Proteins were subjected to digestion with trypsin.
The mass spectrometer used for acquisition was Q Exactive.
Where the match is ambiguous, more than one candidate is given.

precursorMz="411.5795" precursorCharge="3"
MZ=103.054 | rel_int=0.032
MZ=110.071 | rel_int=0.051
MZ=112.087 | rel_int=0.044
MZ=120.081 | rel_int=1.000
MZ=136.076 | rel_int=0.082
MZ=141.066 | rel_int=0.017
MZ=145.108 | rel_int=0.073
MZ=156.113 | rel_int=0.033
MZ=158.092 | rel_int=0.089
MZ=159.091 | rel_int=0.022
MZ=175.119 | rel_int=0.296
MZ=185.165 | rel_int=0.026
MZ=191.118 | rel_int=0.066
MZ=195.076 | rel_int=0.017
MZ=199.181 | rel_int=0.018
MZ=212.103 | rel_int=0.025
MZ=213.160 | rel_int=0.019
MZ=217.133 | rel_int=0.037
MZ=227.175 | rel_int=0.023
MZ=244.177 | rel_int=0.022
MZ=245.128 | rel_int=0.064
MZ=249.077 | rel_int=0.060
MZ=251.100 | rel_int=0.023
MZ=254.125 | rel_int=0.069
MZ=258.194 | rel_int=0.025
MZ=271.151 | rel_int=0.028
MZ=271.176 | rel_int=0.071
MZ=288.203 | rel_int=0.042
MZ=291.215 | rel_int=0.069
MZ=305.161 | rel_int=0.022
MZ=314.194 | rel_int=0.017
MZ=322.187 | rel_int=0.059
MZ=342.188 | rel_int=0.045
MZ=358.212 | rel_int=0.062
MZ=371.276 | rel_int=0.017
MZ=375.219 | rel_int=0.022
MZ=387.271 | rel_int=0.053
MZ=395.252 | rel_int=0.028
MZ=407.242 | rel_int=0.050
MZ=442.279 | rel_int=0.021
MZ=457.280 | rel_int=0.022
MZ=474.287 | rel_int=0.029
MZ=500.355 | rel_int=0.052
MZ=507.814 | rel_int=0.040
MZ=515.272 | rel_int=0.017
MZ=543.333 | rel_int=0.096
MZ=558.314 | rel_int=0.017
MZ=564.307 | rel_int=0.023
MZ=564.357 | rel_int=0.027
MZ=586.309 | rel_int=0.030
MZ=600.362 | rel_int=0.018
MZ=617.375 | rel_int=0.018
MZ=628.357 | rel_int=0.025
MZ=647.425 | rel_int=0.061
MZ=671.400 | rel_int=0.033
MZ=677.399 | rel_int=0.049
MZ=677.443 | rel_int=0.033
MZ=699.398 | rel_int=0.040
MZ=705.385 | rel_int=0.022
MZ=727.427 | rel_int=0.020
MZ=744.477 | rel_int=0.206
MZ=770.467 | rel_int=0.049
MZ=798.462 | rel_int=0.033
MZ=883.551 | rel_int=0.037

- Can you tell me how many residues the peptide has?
  10 residues.

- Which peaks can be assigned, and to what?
  112.087: imm(R-NH3)
120.081: imm(F)
158.092: y1-NH3
175.119: y1
185.165: internal-LV-CO
191.118: a2
213.160: internal-LV
217.133: internal-PF-CO
245.128: internal-PF
271.151: internal-NR
271.176: y2-NH3
288.203: y2
305.161: a3
342.188: internal-ANR
358.212: internal-PFL
387.271: y3
442.279: y7-NH3^2
457.280: internal-PFLV
500.355: y4
507.814: y8^2
515.272: internal-NRPF
543.333: y9^2
558.314: a5
586.309: b5
647.425: y5
744.477: y6
883.551: y7-NH3

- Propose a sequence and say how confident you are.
  FANRPFLVLR (prob. 99%)

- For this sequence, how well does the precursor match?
  Expected m/z 411.5803; deviation -1.9 ppm.

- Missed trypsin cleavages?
  No missed cleavages.